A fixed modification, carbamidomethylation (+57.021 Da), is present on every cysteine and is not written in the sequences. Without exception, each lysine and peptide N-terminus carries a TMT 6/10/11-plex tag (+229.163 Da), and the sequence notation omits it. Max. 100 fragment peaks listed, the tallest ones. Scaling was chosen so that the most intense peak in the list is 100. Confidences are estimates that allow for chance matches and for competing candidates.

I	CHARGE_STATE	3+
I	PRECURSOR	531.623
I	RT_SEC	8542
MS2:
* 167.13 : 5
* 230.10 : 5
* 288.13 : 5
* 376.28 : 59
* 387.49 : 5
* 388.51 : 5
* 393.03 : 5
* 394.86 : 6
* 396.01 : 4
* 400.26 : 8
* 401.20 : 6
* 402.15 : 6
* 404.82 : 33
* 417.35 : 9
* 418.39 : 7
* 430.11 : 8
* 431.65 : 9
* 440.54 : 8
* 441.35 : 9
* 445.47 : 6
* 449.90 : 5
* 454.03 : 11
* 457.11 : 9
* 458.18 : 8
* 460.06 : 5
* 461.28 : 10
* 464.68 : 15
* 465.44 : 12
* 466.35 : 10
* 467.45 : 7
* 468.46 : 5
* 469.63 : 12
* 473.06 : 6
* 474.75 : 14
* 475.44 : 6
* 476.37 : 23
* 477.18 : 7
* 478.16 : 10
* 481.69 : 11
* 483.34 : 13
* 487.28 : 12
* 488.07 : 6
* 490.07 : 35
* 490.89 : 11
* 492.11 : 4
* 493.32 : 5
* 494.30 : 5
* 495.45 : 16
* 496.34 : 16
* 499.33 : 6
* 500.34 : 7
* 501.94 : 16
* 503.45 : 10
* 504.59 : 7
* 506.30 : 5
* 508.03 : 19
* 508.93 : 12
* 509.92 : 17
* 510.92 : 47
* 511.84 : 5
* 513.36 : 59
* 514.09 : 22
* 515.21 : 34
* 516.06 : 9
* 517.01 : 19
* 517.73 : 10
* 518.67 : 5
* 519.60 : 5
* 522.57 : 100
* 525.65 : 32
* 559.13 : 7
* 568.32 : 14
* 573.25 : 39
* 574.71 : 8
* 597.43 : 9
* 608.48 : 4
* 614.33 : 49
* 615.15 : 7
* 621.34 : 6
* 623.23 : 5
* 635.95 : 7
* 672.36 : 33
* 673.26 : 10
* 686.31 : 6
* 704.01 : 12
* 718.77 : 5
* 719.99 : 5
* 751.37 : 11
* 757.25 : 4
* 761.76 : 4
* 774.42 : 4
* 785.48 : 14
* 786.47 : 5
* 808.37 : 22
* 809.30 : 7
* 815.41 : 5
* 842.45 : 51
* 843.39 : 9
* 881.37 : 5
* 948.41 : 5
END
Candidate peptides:
1) LDDVLGHVDRGPA, probability 0.99
Modified residues: only the fixed ones
Chemical formula: C66[13C]4H114N19[15N]O22
Monoisotopic mass: 1591.8521 Da
Bonds covered: 9 of 12
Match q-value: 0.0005
Protein match: O-phosphoseryl-tRNA(Sec) selenium transferase (Sepsecs, A6IJH3)
Organism: Rattus norvegicus
Order taken from the database: L1-D2, R10-G11, P12-A13
Marked peaks: 376.28 (y7^2), 400.26 (y4), 404.82 (y8^2), 461.28 (y9^2), 490.07 (b7^2), 501.94 (y10-H2O^2 or b12^3), 510.92 (y10^2), 515.21 (y5), 516.06 (y5 13C), 525.65 (precursor-H2O^3), 568.32 (y11^2), 573.25 (b3), 597.43 (b9^2), 614.33 (y6), 615.15 (y6 13C), 672.36 (b4), 673.26 (b4 13C), 704.01 (b11^2), 751.37 (y7), 785.48 (b5), 786.47 (b5 13C), 808.37 (y8), 809.30 (y8 13C), 842.45 (b6), 843.39 (b6 13C)

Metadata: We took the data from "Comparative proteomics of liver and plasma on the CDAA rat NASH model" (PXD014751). The sample was taken from Rattus norvegicus. Sample details: strain: Han Wistar (RjHan:WI); time: 12 weeks on diet; diet: CDAA and CSAA animals mixed in one TMT plex. The enzyme used for digestion was trypsin. Setup: Orbitrap Fusion Lumos, CID. Fragment m/z values are accurate only to about 0.5.